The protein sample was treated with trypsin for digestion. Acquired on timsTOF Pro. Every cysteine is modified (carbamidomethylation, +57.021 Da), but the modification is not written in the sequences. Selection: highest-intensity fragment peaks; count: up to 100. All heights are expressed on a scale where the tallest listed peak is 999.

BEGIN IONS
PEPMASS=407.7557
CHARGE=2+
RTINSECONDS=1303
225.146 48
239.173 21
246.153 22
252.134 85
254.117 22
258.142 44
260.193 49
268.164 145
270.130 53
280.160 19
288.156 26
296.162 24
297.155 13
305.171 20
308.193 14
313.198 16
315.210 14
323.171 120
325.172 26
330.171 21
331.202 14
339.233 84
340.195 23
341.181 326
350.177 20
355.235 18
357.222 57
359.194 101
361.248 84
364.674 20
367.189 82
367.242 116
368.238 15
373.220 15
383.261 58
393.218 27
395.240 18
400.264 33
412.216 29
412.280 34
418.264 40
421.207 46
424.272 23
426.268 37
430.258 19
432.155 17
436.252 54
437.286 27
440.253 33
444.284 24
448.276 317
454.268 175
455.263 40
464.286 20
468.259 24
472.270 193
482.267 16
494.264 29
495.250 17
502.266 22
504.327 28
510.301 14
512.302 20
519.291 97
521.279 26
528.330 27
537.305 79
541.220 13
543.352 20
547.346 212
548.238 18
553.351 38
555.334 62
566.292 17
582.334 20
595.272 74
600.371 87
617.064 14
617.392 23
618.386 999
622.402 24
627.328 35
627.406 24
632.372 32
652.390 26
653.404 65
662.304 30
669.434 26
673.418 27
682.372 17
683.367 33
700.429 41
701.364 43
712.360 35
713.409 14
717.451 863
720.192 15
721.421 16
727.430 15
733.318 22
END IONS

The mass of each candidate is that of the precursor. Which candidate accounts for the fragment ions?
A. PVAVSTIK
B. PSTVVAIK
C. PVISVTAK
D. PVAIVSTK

A.

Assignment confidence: 99%
Annotation: y2 260.193, y3 361.248, y4 448.276, y5 547.346, y6 618.386, y7 717.451, b3 268.164, b5 454.268, y4-H2O 430.258, y6-H2O 600.371, y7-NH3 700.429, b5-H2O 436.252, b6-H2O 537.305, int(VST) 288.156, int(AVST) 359.194